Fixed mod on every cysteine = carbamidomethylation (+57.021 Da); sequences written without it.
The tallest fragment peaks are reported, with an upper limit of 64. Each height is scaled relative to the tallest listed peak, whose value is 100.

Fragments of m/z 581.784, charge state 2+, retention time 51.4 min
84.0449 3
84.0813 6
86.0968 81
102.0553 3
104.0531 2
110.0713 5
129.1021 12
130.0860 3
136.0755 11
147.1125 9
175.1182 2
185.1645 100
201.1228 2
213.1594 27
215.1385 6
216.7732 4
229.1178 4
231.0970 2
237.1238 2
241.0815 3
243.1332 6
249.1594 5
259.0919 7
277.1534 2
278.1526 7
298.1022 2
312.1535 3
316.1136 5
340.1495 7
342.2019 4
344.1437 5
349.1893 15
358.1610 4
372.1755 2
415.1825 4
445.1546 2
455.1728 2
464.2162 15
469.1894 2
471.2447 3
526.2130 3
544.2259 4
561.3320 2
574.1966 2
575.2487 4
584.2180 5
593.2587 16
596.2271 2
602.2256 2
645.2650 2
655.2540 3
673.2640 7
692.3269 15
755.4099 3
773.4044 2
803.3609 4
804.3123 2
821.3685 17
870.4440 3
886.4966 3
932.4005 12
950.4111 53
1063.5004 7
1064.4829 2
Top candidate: VIEEVEDAMK (very high, 99%)
Molecular formula: C49H83N11O19S; Intensity explained: 84%; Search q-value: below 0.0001; From protein: Translation initiation factor IF-2 (infB, Q8DVP9); Protein positions: 803-812; Taxon: Streptococcus mutans; Neutral mass: 1161.553 Da; Stretches of unproven order: none
Interpreted peaks:
ion	m/z
imm E-H2O	84.04
imm K-NH3	84.08
imm L/I	86.10
imm E	102.06
imm M	104.05
y1-H2O	129.10
y1-NH3	130.09
y1	147.11
a2	185.16
int(EV-CO)	201.12
b2	213.16
int(IE-CO)	215.14
int(EV)	229.12
int(EE-CO)	231.10
int(EE-H2O)	241.08
int(IE)	243.13
int(EE)	259.09
y2	278.15
int(EDA-H2O)	298.10
int(EDA)	316.11
int(EEV-H2O)	340.15
b3	342.20
int(VED)	344.14
y3	349.19
int(EEV)	358.16
int(IEE)	372.18
int(VEDA)	415.18
y4	464.22
b4	471.24
y5-H2O	575.25
y5	593.26
y6	692.33
y7-H2O	803.36
y7	821.37
y8-H2O	932.40
y8	950.41
y9	1063.50

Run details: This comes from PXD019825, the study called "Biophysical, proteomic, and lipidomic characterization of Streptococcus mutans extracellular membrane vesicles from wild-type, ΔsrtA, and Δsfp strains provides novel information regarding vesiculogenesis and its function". The sample was sourced from Streptococcus mutans serotype C. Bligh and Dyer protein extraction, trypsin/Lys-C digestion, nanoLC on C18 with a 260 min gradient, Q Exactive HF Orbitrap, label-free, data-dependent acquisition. Sample conditions: material: cytoplasmic membrane; medium: Terleckyj defined medium; genotype: wild type. The digestion used trypsin. What were the spectra measured on? Q Exactive HF.